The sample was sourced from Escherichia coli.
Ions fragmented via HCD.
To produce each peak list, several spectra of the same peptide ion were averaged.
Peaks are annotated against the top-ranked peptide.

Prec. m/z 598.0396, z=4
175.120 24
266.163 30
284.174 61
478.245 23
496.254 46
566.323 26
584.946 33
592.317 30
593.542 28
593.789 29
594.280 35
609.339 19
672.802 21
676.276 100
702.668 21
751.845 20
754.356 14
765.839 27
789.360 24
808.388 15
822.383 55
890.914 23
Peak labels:
y2 +HK 284.174
y4 +PD 496.254
y5 +L 609.339
b6 676.276
b7 +I 789.360
b12++ 672.802
b13++ +W 765.839
b14++ +L 822.383
b15++ +H 890.914
b15+++ 594.280
b18+++ +LPD 702.668
y2-H2O 266.163
y4-H2O 478.245
y5-NH3 592.317
precursor-H2O++++ 593.542
precursor-NH3++++ 593.789
Proposed peptide: MRESGDIHSHHGWLHLPDHK (90%)
Theoretical neutral mass: 2388.1294 Da
Bonds covered: 8 of 19
Order taken from the database: M1-D6, H8-G12, P17-D18, H19-K20